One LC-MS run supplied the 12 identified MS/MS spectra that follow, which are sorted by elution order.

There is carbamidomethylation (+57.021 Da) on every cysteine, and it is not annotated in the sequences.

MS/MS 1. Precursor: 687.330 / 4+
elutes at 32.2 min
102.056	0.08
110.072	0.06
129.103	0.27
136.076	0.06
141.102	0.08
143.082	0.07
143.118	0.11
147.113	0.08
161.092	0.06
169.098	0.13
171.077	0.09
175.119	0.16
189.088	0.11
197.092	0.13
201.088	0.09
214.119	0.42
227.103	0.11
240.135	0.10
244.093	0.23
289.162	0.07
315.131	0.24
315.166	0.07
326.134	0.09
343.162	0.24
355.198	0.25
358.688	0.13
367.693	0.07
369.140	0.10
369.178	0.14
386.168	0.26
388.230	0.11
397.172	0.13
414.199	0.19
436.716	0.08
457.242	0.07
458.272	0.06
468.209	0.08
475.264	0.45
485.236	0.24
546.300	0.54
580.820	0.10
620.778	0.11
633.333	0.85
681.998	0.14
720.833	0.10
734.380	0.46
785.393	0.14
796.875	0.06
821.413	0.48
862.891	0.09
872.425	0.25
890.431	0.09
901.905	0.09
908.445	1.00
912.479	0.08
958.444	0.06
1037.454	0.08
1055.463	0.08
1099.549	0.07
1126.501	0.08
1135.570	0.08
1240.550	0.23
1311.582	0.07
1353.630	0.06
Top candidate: VNEAAPEKPQDDSGTAGGISSTSASVNR selected as M+1
ID confidence: 90%
Protein match: E3 ubiquitin-protein ligase UBR4 (UBR4, Q5T4S7)
Interpreted peaks: Imm-E (102.056) | int(AP-CO) (141.102) | int(AA) (143.082) | int(ST-CO) (161.092) | int(AP) (169.098) | int(ST-H2O) (171.077) | y1 (175.119) | int(ST) (189.088) | b2-NH3 (197.092) | int(EA) (201.088) | b2 (214.119) | int(PE) (227.103) | int(AAP) (240.135) | int(NE) (244.093) | y2 (289.162) | int(NEA) (315.131) | a3 (315.166) | b3-NH3 (326.134) | b3 (343.162) | int(PEK) (355.198) | y7-H2O^2 (358.688) | y7^2 (367.693) | int(EAAP) (369.178) | int(NEAA) (386.168) | y3 (388.230) | b4-NH3 (397.172) | b4 (414.199) | a5 (457.242) | b5-NH3 (468.209) | y4 (475.264) | b5 (485.236) | y5 (546.300) | y6 (633.333) | y7 (734.380) | y8 (821.413) | b18^2 (862.891) | y9-H2O (890.431) | y9 (908.445) | y12 (1135.570)

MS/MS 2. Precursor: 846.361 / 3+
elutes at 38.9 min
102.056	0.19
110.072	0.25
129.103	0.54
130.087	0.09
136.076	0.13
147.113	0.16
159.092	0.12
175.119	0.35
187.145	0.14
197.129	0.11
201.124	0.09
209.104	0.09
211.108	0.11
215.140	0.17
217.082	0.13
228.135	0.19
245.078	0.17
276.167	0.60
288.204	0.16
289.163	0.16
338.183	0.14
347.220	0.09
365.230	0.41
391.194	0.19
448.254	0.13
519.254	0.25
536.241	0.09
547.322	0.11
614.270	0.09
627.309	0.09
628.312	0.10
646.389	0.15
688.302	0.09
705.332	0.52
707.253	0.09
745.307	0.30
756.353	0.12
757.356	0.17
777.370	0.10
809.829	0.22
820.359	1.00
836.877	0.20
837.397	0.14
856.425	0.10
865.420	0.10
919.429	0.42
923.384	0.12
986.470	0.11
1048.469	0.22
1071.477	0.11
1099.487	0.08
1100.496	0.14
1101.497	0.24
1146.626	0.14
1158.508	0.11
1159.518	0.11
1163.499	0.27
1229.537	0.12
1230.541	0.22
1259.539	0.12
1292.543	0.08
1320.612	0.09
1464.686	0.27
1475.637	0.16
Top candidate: KVHPYEDSDSSEDEVDWQDTR
ID confidence: 99%
Protein match: Serine/threonine-protein kinase RIO3 (RIOK3, O14730)
Interpreted peaks: Imm-E (102.056) | Imm-H (110.072) | Imm-Y (136.076) | Imm-W (159.092) | y1 (175.119) | int(SE) (217.082) | int(ED) (245.078) | y2 (276.167) | b3-H2O (347.220) | b3 (365.230) | y3 (391.194) | y4 (519.254) | b9^2 (536.241) | b11-H2O^2 (614.270) | y5-NH3 (688.302) | y5 (705.332) | int(PYEDSD) (707.253) | b13^2 (745.307) | b14^2 (809.829) | y6 (820.359) | y7 (919.429) | y8 (1048.469) | b9 (1071.477) | b10 (1158.508) | b10 M+1 (1159.518) | y9 (1163.499) | y10 (1292.543)

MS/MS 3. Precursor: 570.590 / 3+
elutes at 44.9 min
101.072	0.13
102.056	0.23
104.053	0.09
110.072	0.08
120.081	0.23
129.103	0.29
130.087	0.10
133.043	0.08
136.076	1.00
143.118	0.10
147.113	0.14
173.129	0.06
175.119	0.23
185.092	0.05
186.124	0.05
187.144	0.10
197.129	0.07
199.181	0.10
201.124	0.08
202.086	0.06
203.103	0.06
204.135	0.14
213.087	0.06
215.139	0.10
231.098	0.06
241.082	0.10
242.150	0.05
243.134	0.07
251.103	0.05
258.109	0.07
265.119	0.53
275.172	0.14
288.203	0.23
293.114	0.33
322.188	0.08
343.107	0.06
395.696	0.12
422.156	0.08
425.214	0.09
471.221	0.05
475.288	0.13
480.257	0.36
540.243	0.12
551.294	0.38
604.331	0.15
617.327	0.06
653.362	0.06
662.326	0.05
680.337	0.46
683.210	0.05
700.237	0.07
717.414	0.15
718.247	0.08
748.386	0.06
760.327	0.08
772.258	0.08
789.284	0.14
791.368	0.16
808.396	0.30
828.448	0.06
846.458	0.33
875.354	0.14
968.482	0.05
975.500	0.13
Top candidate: EACNQDALQEAGTFR
ID confidence: 99%
Protein match: E3 ubiquitin-protein ligase RNF213 (RNF213, Q63HN8)
Interpreted peaks: Imm-Q (101.072) | a1 (102.056) | Imm-F (120.081) | Imm-C(cam) (133.043) | y1 (175.119) | int(EAG) (258.109) | y2 (322.188) | b3-H2O (343.107) | y7-H2O^2 (395.696) | y4 (480.257) | y5 (551.294) | y6-H2O (662.326) | y6 (680.337) | b6-H2O (700.237) | b6 (718.247) | b7-NH3 (772.258) | b7 (789.284) | y7-NH3 (791.368) | y7 (808.396)

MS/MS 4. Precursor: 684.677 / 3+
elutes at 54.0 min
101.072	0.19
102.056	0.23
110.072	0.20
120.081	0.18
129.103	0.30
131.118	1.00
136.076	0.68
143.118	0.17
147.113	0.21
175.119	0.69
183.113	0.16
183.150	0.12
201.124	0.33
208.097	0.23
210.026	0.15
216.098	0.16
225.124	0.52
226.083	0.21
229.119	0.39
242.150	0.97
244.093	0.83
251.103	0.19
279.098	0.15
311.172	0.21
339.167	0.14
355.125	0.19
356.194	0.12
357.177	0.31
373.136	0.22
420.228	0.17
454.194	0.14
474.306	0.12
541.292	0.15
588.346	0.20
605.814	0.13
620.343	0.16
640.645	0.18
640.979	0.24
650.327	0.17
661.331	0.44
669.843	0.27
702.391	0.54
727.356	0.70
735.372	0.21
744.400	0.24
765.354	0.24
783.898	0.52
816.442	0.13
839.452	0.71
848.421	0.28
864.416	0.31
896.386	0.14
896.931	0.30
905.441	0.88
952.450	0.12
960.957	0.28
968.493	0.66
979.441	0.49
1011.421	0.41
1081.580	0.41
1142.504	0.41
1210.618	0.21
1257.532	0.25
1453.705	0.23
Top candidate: LQNEIDQELEHNNSLVR selected as M+1
ID confidence: 90%
Protein match: PDZ domain-containing protein 8 (PDZD8, Q8NEN9)
Interpreted peaks: Imm-Q (101.072) | Imm-E (102.056) | Imm-H (110.072) | y1 (175.119) | int(SL-H2O) (183.113) | int(SL) (201.124) | int(NE-CO) (216.098) | b2-NH3 (225.124) | int(NE-H2O) (226.083) | int(ID) (229.119) | b2 (242.150) | int(NE) (244.093) | b3-NH3 (339.167) | int(DQE-H2O) (355.125) | b3 (356.194) | int(NEI) (357.177) | int(DQE) (373.136) | y7^2 (420.228) | y4 (474.306) | y9^2 (541.292) | y5 (588.346) | y10^2 (605.814) | y11-NH3^2 (661.331) | y11^2 (669.843) | y6 (702.391) | y12^2 (727.356) | y13^2 (783.898) | y7 (839.452) | y14^2 (848.421) | y15-NH3^2 (896.931) | y15^2 (905.441) | y16-NH3^2 (960.957) | y8 (968.493) | y9 (1081.580) | y10 (1210.618) | y12 (1453.705)

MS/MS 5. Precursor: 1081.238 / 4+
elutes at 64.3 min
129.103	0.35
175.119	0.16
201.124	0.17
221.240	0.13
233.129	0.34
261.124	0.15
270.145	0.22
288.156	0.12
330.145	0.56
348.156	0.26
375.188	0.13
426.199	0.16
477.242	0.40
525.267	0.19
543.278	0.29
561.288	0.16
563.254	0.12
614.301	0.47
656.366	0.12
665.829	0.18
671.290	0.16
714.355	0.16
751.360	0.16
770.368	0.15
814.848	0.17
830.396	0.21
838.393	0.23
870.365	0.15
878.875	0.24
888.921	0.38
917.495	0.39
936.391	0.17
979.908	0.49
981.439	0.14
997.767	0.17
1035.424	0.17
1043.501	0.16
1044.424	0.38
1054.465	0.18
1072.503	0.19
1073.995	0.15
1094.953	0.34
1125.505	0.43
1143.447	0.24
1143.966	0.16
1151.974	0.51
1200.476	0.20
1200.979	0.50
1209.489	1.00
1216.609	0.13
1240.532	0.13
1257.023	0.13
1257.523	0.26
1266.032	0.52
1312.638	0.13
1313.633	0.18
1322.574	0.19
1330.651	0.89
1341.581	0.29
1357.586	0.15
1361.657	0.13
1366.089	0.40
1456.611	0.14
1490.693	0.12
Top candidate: SSISSVLKDPDSNPYSLLDNTESDQTADTDASESHHSTNR selected as M+1
ID confidence: 90%
Protein match: RNA-binding protein FXR1 (FXR1, P51114)
Interpreted peaks: y1 (175.119) | int(SI) (201.124) | int(PY-CO) (233.129) | int(PY) (261.124) | b3-H2O (270.145) | b3 (288.156) | int(PYS-H2O) (330.145) | int(PYS) (348.156) | b4 (375.188) | y4 (477.242) | b6-H2O (543.278) | b6 (561.288) | y10^2 (563.254) | y5 (614.301) | b7-H2O (656.366) | b13^2 (665.829) | y12^2 (671.290) | b14^2 (714.355) | y6 (751.360) | y15^2 (814.848) | b16-H2O^2 (830.396) | y7 (838.393) | y16-NH3^2 (870.365) | y16^2 (878.875) | b9 (917.495) | y17^2 (936.391) | y18^2 (979.908) | y27^3 (997.767) | y19-H2O^2 (1035.424) | y19^2 (1044.424) | y9 (1054.465) | y20^2 (1094.953) | y10 (1125.505) | y21^2 (1151.974) | y22-H2O^2 (1200.476) | y22-NH3^2 (1200.979) | y22^2 (1209.489) | b12 (1216.609) | y11 (1240.532) | y23-H2O^2 (1257.023) | y23-NH3^2 (1257.523) | y23^2 (1266.032) | b13-H2O (1312.638) | b13-NH3 (1313.633) | y24^2 (1322.574) | b13 (1330.651) | y12 (1341.581) | y25-NH3^2 (1357.586) | y25^2 (1366.089) | y13 (1456.611) | b28^2 (1490.693)

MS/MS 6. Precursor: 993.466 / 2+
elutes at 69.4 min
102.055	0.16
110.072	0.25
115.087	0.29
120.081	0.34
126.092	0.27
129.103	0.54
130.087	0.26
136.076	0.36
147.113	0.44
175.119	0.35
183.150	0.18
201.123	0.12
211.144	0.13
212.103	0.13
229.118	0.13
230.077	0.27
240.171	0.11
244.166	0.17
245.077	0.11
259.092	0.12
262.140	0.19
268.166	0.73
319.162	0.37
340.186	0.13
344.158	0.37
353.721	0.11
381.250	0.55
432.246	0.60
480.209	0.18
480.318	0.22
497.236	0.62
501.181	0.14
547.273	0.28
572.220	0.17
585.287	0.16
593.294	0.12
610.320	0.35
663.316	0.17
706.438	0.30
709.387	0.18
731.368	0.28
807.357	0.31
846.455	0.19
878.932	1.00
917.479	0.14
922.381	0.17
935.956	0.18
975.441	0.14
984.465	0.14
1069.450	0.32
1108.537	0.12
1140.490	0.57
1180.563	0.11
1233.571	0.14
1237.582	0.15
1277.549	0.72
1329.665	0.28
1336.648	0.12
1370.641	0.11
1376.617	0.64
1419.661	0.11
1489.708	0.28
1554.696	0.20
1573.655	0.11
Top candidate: DNPK[Acetyl]IVHAFDMEDLGDK
ID confidence: 95%
Next best: [Acetyl]-DNPKIVHAFDMEDLGDK (5%)
Localization is not certain.
Protein match: CDGSH iron-sulfur domain-containing protein 1 (CISD1, Q9NZ45)
Interpreted peaks for the leading candidate: Imm-E (102.055) | Imm-H (110.072) | Imm-F (120.081) | Imm-K(ac)-NH3 (126.092) | y1-H2O (129.103) | y1-NH3 (130.087) | y1 (147.113) | int(DL-CO) (201.123) | int(NP) (212.103) | int(DL) (229.118) | b2 (230.077) | int(PK[Acetyl]-CO) (240.171) | int(ED) (245.077) | y2 (262.140) | int(PK[Acetyl]) (268.166) | y3 (319.162) | int(PK[Acetyl]I) (381.250) | y4 (432.246) | b4-NH3 (480.209) | int(PK[Acetyl]IV) (480.318) | b4 (497.236) | y5 (547.273) | b5-NH3 (593.294) | b5 (610.320) | b6 (709.387) | y7 (807.357) | b7 (846.455) | y15^2 (878.932) | b8 (917.479) | y8 (922.381) | y16^2 (935.956) | prec-H2O^2 (984.465) | y9 (1069.450) | y10 (1140.490) | y11 (1277.549) | y12 (1376.617) | y13 (1489.708) | b13 (1554.696)

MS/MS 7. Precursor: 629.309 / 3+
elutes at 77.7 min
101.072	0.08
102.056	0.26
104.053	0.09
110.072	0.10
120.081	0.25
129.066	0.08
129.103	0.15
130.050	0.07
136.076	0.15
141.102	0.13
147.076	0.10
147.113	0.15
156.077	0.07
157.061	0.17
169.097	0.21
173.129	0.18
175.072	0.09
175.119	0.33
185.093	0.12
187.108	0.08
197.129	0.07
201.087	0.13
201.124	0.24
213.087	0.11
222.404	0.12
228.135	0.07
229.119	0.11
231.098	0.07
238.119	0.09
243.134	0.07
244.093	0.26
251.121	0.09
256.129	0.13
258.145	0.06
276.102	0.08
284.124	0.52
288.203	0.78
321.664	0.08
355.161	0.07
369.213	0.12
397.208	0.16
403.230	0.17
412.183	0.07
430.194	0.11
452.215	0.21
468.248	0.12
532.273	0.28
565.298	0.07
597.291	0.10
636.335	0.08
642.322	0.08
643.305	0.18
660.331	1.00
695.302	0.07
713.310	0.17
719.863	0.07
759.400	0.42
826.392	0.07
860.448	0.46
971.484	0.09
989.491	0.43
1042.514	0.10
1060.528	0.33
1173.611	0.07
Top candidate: SSSPAPADIAQ[Deamidated]TVQEDLR
ID confidence: 99%
Protein match: Ras GTPase-activating protein-binding protein 1 (G3BP1, Q13283)
Interpreted peaks: Imm-Q (101.072) | Imm-E (102.056) | int(PA-CO) (141.102) | a2 (147.076) | b2-H2O (157.061) | int(PA) (169.097) | int(TV-CO) (173.129) | b2 (175.072) | y1 (175.119) | int(SP) (185.093) | int(AQ[Deamidated]) (201.087) | int(TV) (201.124) | int(Q[Deamidated]T-H2O) (213.087) | int(VQ) (228.135) | int(DI) (229.119) | int(Q[Deamidated]T) (231.098) | int(SPA-H2O) (238.119) | b3-H2O (244.093) | int(SPA) (256.129) | int(PAD) (284.124) | y2 (288.203) | y5-H2O^2 (321.664) | int(APAD) (355.161) | int(PADI) (397.208) | y3 (403.230) | b5-H2O (412.183) | b5 (430.194) | int(PAPAD) (452.215) | int(PADIA) (468.248) | y4 (532.273) | int(PAPADI) (565.298) | int(PADIAQ[Deamidated]) (597.291) | y5-H2O (642.322) | y5-NH3 (643.305) | y5 (660.331) | b8-H2O (695.302) | b8 (713.310) | y13-H2O^2 (719.863) | y6 (759.400) | b9 (826.392) | y7 (860.448) | y8-H2O (971.484) | y8 (989.491) | y9-H2O (1042.514) | y9 (1060.528) | y10 (1173.611)

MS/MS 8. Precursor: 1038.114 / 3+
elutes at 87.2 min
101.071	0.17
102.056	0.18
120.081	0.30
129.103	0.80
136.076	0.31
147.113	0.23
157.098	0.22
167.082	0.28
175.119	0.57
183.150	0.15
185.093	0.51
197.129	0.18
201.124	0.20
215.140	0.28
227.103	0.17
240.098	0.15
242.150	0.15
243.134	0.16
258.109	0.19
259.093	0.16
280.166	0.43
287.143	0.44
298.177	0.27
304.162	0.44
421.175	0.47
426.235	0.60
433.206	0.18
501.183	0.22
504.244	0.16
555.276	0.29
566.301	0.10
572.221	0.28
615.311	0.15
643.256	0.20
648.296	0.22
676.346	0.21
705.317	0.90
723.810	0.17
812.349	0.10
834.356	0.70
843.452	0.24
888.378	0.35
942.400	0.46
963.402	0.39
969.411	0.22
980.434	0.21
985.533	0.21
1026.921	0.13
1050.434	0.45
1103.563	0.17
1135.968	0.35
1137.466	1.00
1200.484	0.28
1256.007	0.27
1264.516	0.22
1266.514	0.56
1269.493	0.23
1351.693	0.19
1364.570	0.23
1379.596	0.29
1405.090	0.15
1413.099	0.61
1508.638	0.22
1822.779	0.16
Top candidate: [Carbamyl]-MLPSLQESMDGDEKELESSEEGGSAEER
ID confidence: 99%
Protein match: Protein Njmu-R1 (C17orf75, Q9HAS0)
Interpreted peaks: Imm-Q (101.071) | Imm-E (102.056) | int(PS-CO) (157.098) | int(PS-H2O) (167.082) | y1 (175.119) | int(PS) (185.093) | int(SL) (201.124) | int(EL-CO) (215.140) | int(QE-H2O) (240.098) | int(LQ) (242.150) | int(EL) (243.134) | int(QE) (258.109) | int(EE) (259.093) | int(LPS-H2O) (280.166) | int(LPS) (298.177) | y2 (304.162) | int(PSLQ) (426.235) | y3 (433.206) | y4 (504.244) | int(PSLQE) (555.276) | y6 (648.296) | y7 (705.317) | y8 (834.356) | y26^3 (942.400) | y9 (963.402) | y18^2 (969.411) | y19^2 (1026.921) | y10 (1050.434) | y21^2 (1135.968) | y11 (1137.466) | y22^2 (1200.484) | y23-NH3^2 (1256.007) | y23^2 (1264.516) | y12 (1266.514) | y25^2 (1364.570) | y13 (1379.596) | b26^2 (1405.090) | y26^2 (1413.099) | y14 (1508.638)

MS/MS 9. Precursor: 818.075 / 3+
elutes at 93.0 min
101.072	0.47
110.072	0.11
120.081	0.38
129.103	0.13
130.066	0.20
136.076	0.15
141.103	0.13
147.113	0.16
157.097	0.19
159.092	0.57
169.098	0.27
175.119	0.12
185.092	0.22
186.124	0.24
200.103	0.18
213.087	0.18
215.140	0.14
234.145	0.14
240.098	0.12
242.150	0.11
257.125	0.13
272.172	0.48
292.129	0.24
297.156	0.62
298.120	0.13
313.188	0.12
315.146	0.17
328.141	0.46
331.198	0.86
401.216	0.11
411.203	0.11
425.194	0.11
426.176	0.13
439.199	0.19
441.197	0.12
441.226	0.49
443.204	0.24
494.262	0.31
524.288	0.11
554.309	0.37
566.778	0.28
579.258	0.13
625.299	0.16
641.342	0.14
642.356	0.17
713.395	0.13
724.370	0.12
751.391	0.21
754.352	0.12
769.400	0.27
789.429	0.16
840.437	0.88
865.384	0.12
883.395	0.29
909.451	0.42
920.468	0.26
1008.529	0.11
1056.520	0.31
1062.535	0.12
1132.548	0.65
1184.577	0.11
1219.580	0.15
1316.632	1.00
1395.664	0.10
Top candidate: [Carbamyl]-FHILSQAPAQPSPDMFQLEPR
ID confidence: 99%
Protein match: Cadherin-16 (CDH16, O75309)
Interpreted peaks: Imm-Q (101.072) | Imm-H (110.072) | Imm-F (120.081) | int(AP-CO) (141.103) | int(PS-CO) (157.097) | int(AP) (169.098) | y1 (175.119) | int(PS) (185.092) | int(QA) (200.103) | int(PD) (213.087) | int(QL) (242.150) | y2 (272.172) | int(QAP) (297.156) | b2 (328.141) | y3 (401.216) | b3 (441.226) | b4 (554.309) | y9^2 (566.778) | b5 (641.342) | y5 (642.356) | b6-H2O (751.391) | b6 (769.400) | y6 (789.429) | b7 (840.437) | y7 (920.468) | b9 (1008.529) | y9 (1132.548) | y10 (1219.580) | y11 (1316.632)
Further peaks fit a co-eluting peptide: QWQPDVEWAQQFGGAVMYPSK, 3+, precursor 818.05. Ions: y1 (147.113) | y2 (234.145) | b2 (315.146) | y3 (331.198) | b3 (443.204) | y4 (494.262) | y5 (625.299) | y6 (724.370) | b6 (754.352) | b7 (883.395) | y9 (909.451) | y10 (1056.520) | y11 (1184.577)

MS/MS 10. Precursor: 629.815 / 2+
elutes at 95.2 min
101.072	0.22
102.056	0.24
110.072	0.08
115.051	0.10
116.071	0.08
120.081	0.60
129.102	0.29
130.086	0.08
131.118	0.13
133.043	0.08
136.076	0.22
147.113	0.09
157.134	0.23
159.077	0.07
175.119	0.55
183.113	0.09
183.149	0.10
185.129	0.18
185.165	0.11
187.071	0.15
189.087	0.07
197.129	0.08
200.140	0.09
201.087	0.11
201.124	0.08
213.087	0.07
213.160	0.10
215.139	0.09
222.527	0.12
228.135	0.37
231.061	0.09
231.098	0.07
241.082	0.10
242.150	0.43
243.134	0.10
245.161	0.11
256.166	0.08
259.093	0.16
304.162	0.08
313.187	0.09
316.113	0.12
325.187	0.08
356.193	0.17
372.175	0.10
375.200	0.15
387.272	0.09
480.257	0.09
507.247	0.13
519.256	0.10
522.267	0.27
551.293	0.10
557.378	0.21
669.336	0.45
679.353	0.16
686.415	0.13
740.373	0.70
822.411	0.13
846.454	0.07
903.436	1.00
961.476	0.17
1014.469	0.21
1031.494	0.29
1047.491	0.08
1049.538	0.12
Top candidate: [Carbamyl]-ALQYAFFAER
ID confidence: 99%
Protein match: Peroxisomal bifunctional enzyme (EHHADH, Q08426)
Interpreted peaks: Imm-Q (101.072) | Imm-E (102.056) | b1 (115.051) | Imm-F (120.081) | Imm-Y (136.076) | y1 (175.119) | a2 (200.140) | int(AE) (201.087) | b2 (228.135) | int(LQ) (242.150) | y2 (304.162) | b3 (356.193) | y3 (375.200) | y8-H2O^2 (507.247) | b4 (519.256) | y4 (522.267) | y5 (669.336) | y6 (740.373) | y7 (903.436) | y8-NH3 (1014.469) | y8 (1031.494)

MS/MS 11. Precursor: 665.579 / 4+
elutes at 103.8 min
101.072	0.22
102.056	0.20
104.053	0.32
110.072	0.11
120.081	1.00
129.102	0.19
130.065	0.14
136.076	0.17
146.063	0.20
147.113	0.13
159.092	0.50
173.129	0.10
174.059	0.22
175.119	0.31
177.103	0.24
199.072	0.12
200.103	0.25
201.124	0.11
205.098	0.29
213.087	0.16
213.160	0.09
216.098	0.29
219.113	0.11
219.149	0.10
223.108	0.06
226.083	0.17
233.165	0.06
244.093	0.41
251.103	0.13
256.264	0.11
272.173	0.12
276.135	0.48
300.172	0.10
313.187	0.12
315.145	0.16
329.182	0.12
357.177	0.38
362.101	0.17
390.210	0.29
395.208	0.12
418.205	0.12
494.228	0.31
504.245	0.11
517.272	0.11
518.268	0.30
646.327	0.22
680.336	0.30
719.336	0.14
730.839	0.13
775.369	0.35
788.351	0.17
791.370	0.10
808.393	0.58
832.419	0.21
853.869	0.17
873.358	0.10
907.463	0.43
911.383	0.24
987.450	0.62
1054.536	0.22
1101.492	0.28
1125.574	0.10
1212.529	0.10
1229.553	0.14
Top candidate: NELFSQLVAQLWQNPDEQQSQR selected as M+1
ID confidence: 90%
Protein match: Unconventional myosin-XVB (MYO15B, Q96JP2)
Interpreted peaks: Imm-Q (101.072) | Imm-E (102.056) | Imm-F (120.081) | Imm-W (159.092) | y1 (175.119) | int(AQ) (200.103) | int(PD) (213.087) | int(LV) (213.160) | a2 (216.098) | b2-H2O (226.083) | b2 (244.093) | int(LW) (300.172) | int(AQL) (313.187) | int(WQ) (315.145) | a3 (329.182) | b3 (357.177) | y3 (390.210) | y8^2 (494.228) | b4 (504.245) | y4 (518.268) | y5 (646.327) | b6 (719.336) | y6 (775.369) | b7 (832.419) | y8 (987.450) | y9 (1101.492) | y10-NH3 (1212.529) | y10 (1229.553)

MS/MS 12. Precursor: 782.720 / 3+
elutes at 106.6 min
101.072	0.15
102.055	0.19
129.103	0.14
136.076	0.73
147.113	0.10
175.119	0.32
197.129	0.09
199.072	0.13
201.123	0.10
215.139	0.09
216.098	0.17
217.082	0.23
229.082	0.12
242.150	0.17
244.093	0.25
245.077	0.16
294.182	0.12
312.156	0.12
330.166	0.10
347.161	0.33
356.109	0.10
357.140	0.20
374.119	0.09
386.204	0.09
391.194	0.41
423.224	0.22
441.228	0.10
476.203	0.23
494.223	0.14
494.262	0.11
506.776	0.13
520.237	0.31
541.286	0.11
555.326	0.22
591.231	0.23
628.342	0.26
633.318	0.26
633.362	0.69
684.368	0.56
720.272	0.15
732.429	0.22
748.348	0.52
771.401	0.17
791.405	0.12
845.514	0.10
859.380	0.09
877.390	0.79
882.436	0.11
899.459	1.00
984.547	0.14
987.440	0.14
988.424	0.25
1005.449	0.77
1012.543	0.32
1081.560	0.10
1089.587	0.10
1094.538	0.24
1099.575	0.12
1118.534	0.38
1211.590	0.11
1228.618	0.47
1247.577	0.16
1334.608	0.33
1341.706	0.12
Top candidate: [Carbamyl]-IRELESQISELQEDLESER
ID confidence: 99%
Protein match: Myosin-9 (MYH9, P35579)
Interpreted peaks: Imm-Q (101.072) | Imm-E (102.055) | a1 (129.103) | y1 (175.119) | int(ES-H2O) (199.072) | int(IS) (201.123) | int(SQ) (216.098) | int(ES) (217.082) | int(QI) (242.150) | int(ED) (245.077) | int(LES-H2O) (312.156) | int(LES) (330.166) | b6^2 (386.204) | y3 (391.194) | b7-H2O^2 (441.228) | y8-H2O^2 (494.223) | b8^2 (506.776) | y4 (520.237) | b9-H2O^2 (541.286) | b4 (555.326) | y5 (633.318) | b5 (684.368) | y6 (748.348) | b6 (771.401) | y7-H2O (859.380) | y7 (877.390) | b7-NH3 (882.436) | b7 (899.459) | a8 (984.547) | y8-H2O (987.440) | y8-NH3 (988.424) | y8 (1005.449) | b8 (1012.543) | b9-H2O (1081.560) | b9 (1099.575) | y9 (1118.534) | b10-NH3 (1211.590) | b10 (1228.618) | y10 (1247.577) | y11 (1334.608) | b11 (1341.706)

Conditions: The analysed material came from Homo sapiens. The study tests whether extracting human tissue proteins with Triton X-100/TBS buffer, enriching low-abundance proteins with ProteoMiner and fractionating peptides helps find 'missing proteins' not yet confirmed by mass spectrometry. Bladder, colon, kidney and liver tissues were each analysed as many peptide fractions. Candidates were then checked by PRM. Sample conditions: material: kidney tissue; method: LC-MS/MS, Q Exactive HF. Protein digestion was performed with trypsin. Fragmented using HCD.